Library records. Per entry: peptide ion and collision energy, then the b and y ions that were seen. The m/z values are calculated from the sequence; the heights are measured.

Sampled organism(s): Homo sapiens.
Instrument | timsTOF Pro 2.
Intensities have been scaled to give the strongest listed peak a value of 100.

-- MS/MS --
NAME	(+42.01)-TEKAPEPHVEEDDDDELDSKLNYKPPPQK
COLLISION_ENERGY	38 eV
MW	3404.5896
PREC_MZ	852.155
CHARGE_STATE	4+
Ion m/z	rel_int	label
516.2615	100	b9++
1053.9347	83	b18++
1161.4983	81	b20++
698.3356	76	b6
1188.0479	75	y20++
466.7273	70	b8++
580.7828	59	b10++
971.5309	58	y8
1289.6008	58	b11
939.8792	57	b16++
1123.5266	55	y19++
1031.5156	53	b9
401.2031	46	b3
566.3297	42	y5
795.3883	41	b7
857.4880	39	y7
1084.6150	38	y9
1237.5822	16	y21++

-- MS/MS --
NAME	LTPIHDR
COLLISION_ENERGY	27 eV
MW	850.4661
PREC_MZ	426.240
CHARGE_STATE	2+
Ion m/z	rel_int	label
637.3416	100	y5
540.2889	47	y4
738.3893	38	y6
427.2048	32	y3
312.1918	16	b3
290.1459	5	y2

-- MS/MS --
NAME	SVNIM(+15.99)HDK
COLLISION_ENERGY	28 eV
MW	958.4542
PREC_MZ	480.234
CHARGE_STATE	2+
Ion m/z	rel_int	label
546.2341	100	y4
773.3610	80	y6
301.1506	62	b3
659.3181	58	y5
561.2701	42	b5
813.3560	33	b7
399.1987	33	y3

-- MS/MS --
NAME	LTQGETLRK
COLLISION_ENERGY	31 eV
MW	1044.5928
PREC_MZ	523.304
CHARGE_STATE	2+
Ion m/z	rel_int	label
831.4683	100	y7
703.4097	91	y6
303.2139	68	y2
899.4945	60	b8
932.5160	59	y8
416.2980	44	y3
646.3882	40	y5
517.3456	23	y4

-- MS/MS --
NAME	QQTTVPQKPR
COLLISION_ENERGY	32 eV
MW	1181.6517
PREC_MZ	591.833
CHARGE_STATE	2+
Ion m/z	rel_int	label
825.4941	100	y7
926.5418	90	y8
724.4464	66	y6
625.3780	60	y5
459.2198	17	b4

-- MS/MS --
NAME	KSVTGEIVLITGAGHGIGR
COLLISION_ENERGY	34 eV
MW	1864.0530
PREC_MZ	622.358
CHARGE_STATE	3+
Ion m/z	rel_int	label
596.3263	100	y6
413.2199	86	y9++
575.8382	85	y12++
667.3635	69	y7
362.6961	67	y8++
868.9863	66	y18++
469.7620	66	y10++
724.3849	65	y8
407.7371	65	b8++
402.2459	64	y4
825.4326	59	y9
1150.6691	59	y12
775.9361	56	y16++
526.3040	54	y11++
817.4672	53	b17++
927.5510	52	b9
602.3144	46	b6
715.3985	46	b7
814.4669	44	b8
571.3450	41	b11++
825.4703	38	y17++
1051.6007	37	y11
1198.7042	33	b12
345.2245	32	y3
1040.6350	25	b10
938.5167	13	y10

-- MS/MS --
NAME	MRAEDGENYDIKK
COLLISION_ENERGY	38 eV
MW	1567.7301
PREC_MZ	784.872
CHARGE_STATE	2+
Ion m/z	rel_int	label
275.2078	100	y2
388.2918	91	y3
903.3625	77	b8
603.2555	66	b5
503.3188	65	y4
1294.5369	57	b11
488.2286	53	b4
966.4891	25	y8
1181.4528	16	b10

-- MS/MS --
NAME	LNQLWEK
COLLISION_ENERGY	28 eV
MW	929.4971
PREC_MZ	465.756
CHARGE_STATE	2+
Ion m/z	rel_int	label
356.1928	100	b3
703.3774	93	y5
817.4203	88	y6
462.2347	66	y3
575.3188	61	y4
228.1343	48	b2
276.1554	44	y2
784.3988	35	b6

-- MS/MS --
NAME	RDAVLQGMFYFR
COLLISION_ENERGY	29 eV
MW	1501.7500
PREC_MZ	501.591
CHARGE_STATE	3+
Ion m/z	rel_int	label
763.3596	100	y5
740.4050	87	b7
442.2408	61	b4
683.3835	58	b6
322.1874	55	y2
948.4396	53	y7
555.3250	50	b5
820.3810	48	y6
632.3191	46	y4
485.2507	38	y3

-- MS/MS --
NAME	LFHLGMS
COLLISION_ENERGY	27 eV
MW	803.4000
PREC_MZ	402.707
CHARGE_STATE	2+
Ion m/z	rel_int	label
398.2187	100	b3
691.3232	53	y6
568.3242	52	b5
699.3647	41	b6
511.3027	34	b4
544.2548	17	y5

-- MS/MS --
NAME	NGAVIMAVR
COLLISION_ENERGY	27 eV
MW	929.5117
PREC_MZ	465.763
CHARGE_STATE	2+
Ion m/z	rel_int	label
476.2650	100	y4
759.4545	74	y7
243.1088	67	b3
688.4174	65	y6
816.4760	55	y8
589.3490	41	y5
345.2245	18	y3

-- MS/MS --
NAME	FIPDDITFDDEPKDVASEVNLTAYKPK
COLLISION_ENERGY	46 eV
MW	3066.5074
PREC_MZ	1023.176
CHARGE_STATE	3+
Ion m/z	rel_int	label
1017.9626	100	b18++
1133.5656	58	y20++
261.1598	54	b2
1002.5178	51	y18++
767.9092	50	y14++
802.3981	46	b7
934.5356	41	y8
606.3610	40	y5
1240.6313	38	y22++
1404.1847	36	y25++
1249.6787	29	y11
1162.6466	24	y10
707.4086	23	y6
1320.7158	23	y12
953.4413	9	b17++

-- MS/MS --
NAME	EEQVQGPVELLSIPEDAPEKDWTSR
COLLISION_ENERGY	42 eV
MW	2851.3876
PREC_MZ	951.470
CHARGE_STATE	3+
Ion m/z	rel_int	label
614.2780	100	b5
1120.0657	100	y20++
715.8309	98	y12++
1091.5549	61	y19++
486.2195	61	b4
1184.0950	55	y21++
671.2995	46	b6
1089.5323	38	y9
1018.4952	34	y8
1222.6313	32	b11